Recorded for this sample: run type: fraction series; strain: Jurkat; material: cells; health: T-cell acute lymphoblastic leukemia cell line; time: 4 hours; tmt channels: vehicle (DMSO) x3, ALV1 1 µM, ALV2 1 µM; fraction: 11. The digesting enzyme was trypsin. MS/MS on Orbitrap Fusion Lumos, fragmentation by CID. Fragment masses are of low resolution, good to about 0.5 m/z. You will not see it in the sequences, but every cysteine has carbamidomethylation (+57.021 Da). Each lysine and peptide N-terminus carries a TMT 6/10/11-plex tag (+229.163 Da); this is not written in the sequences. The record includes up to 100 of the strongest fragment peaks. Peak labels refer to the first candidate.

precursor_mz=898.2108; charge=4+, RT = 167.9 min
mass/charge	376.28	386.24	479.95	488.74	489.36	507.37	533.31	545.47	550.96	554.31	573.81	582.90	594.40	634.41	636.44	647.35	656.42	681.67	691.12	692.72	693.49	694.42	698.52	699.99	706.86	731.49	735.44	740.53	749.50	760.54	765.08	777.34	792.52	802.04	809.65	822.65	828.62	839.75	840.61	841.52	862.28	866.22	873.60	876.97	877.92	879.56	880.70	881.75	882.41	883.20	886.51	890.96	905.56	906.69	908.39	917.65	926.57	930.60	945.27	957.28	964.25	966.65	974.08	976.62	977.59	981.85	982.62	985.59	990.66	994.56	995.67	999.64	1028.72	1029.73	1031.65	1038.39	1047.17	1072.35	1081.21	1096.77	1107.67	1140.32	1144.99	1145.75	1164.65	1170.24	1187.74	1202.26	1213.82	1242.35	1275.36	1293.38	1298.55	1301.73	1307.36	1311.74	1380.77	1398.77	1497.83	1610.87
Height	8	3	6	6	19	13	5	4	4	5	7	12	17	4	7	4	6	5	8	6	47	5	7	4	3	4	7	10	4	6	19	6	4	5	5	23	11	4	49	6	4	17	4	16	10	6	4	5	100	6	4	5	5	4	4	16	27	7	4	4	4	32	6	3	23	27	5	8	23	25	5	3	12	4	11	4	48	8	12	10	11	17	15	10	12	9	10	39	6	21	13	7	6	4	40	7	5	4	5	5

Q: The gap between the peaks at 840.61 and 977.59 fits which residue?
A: Gap 136.98: histidine (H), residue mass 137.06.

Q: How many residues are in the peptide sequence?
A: The peptide is 29 residues long.

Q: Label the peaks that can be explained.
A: y1 at 376.28; b2 at 386.24; y2-H2O or y6^2 at 489.36; y2 at 507.37; b3 at 533.31; b10^2 at 582.90; y8^2 at 594.40; b4 at 634.41; y3 at 636.44; y4 at 693.49; y4 M+1 at 694.42; b5 at 735.44; y11^2 at 765.08; b6 at 792.52; y20^3 at 828.62; y5 at 840.61; y5 M+1 at 841.52; y21^3 at 866.22; b7 at 879.56; b7 M+1 at 880.70; b16^2 at 905.56; y14-H2O^2 or b24^3 at 917.65; y14^2 at 926.57; b25^3 at 966.65; b17^2 at 974.08; b8-H2O at 976.62; y6 at 977.59; y15^2 at 990.66; b8 at 994.56; b8 M+1 at 995.67; b27^3 at 1028.72; b18^2 at 1031.65; y16^2 at 1047.17; b19^2 at 1081.21; y17^2 at 1096.77; b9 at 1107.67; y18^2 at 1140.32; b20^2 at 1144.99; b10 at 1164.65; y8 at 1187.74; b21^2 at 1202.26; y19^2 at 1213.82; y20^2 at 1242.35; y9 at 1301.73; b23^2 at 1307.36; b11 at 1311.74; b12-H2O at 1380.77; b12 at 1398.77; b13 at 1497.83; b14 at 1610.87

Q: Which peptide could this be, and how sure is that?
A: GVM(+15.99)TTGSDIGFSVIQAHDVQNPLHFGEMK
ID confidence: 99%

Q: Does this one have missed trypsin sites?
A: Zero.

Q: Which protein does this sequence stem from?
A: Nuclear pore membrane glycoprotein 210 (NUP210, Q8TEM1), residues 501 to 529.

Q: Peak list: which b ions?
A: b2, b3, b4, b5, b6, b7, b8, b9, b10, b11, b12, b13, b14, b16, b17, b18, b19, b20, b21, b23, b25 and b27.